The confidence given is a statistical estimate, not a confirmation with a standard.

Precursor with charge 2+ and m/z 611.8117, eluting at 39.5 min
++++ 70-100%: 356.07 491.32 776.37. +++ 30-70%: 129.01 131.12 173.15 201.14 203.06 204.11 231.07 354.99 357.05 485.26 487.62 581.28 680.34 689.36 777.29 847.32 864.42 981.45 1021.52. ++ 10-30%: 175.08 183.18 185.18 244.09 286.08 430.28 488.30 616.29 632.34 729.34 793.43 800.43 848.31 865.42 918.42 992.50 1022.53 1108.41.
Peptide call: TEQALVMVM(ox)GK (tentative); else TEQALVM(ox)VMGK (tentative)
These differ only in where the modification sits.
Precursor neutral mass: 1221.609 Da
Fragment annotation, taking the likeliest candidate:
mz,ion
129.01,y1-H2O
203.06,a2
231.07,b2
430.28,b4
581.28,y5
680.34,y6
793.43,y7
864.42,y8
865.42,y8 13C
992.50,y9

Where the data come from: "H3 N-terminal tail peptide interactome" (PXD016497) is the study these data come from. This sample is of Xenopus laevis origin. Sample details: material: egg extract; extract: biotinylated H3.3 N-terminal tail peptide pull-down, streptavidin beads. Cleavage enzyme: trypsin. Precursors were fragmented using HCD; instrument: Orbitrap Fusion. The fragment scans are low resolution (about ±0.5 m/z).